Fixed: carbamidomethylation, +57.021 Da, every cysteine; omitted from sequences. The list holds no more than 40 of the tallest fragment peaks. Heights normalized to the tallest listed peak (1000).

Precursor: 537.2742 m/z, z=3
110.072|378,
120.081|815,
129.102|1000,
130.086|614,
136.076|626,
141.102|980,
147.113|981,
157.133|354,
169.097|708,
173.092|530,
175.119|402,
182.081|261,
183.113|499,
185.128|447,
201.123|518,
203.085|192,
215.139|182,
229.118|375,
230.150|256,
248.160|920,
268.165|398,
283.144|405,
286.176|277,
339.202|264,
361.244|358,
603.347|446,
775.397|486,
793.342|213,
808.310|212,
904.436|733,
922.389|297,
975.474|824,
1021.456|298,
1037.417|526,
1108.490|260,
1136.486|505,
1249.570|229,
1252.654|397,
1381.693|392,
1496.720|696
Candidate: LDEYREDTQVLTK
ID confidence: 99%
Alternatives: none
Elemental formula: C69H112N18O26; Mass error: +0.8 ppm; Intensity explained: 40%; Bonds covered: 6 of 12; Source protein: Signal recognition particle subunit SRP68 (LOC118264235, A0A2H1WXZ3); Location: 522-534; Taxon: Spodoptera frugiperda; Residues whose order the peaks leave open: Y4-V10
Marked peaks:
147.113	y1
248.160	y2
361.244	y3
1252.654	y10
1381.693	y11
1496.720	y12
229.118	b2
1249.570	b10
129.102	y1-H2O
130.086	y1-NH3
230.150	y2-H2O
286.176	y5-NH3++
201.123	a2
136.076	Y immonium

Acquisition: Organisms in this study: Spodoptera frugiperda and Trichoplusia ni. Conditions of this sample: strain: Sf21; material: cells; extract: tryptic peptides, high pH reversed-phase prefractionated; method: MaxQuant Andromeda peak list, HCD FTMS. The peptides result from digestion with trypsin. These are deconvoluted peaks, so an ion of higher charge, the precursor included, can appear at its 1+ m/z.